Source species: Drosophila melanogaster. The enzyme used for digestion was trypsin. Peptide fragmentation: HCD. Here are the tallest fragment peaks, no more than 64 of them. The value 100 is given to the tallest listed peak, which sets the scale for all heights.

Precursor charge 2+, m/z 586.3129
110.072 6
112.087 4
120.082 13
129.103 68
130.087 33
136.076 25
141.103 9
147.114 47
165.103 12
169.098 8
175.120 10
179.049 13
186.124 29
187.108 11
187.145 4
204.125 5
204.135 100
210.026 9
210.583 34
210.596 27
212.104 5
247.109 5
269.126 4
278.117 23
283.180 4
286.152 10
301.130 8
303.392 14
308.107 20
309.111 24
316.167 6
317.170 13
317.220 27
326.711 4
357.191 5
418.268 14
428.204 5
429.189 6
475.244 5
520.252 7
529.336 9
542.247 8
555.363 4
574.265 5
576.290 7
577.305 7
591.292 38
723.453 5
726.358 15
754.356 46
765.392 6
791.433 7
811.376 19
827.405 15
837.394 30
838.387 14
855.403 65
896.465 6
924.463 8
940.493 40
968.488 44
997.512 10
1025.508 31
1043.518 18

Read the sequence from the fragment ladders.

The precursor ion at m/z 586.3129 carries charge 2+, so its neutral mass is 1170.611 Da.

y ions: C-terminus first, starting mass water plus a proton (19.018):
y1 147.114: +128.096 = K
y2 204.135: +57.021 = G
y3 317.220: +113.085 = L/I
y4 418.268: +101.048 = T
Between the last y ion and the whole peptide (MH+): 753.35 = a gap (residues unknown)

In the b series, reading runs from the N-terminus and begins at a proton (1.007):
b(n) 357.191: +356.184 = a gap (residues unknown)
b(n) 520.252: +163.061 = Y
b(n) 591.292: +71.040 = A
b(n) 754.356: +163.064 = Y
b(n) 855.403: +101.047 = T
b(n) 968.488: +113.085 = L/I
b(n) 1025.508: +57.020 = G
Subtract the last b ion from the whole peptide (MH+, less water): 128.10 = K

Partial sequence: <356.184>YAYTLGK. Mass does not tell L from I, so L stands for either.

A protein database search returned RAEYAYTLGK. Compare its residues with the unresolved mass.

Gap 356.184 -> RAE (356.181)
Whole peptide: calculated 1170.603 Da, measured 1170.611.

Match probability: 99%
Explained peaks:
112.09,R-17 immonium
129.10,y1-18
130.09,y1-17
136.08,Y immonium
147.11,y1
186.12,y2-18
187.11,y2-17
204.14,y2
317.22,y3
357.19,b3
418.27,y4
428.20,b7(2+)
520.25,b4
574.27,b5-17
577.31,p-18(2+)
591.29,b5
726.36,a6
754.36,b6
827.41,a7
837.39,b7-18
855.40,b7
940.49,a8
968.49,b8
997.51,y9-18
1025.51,b9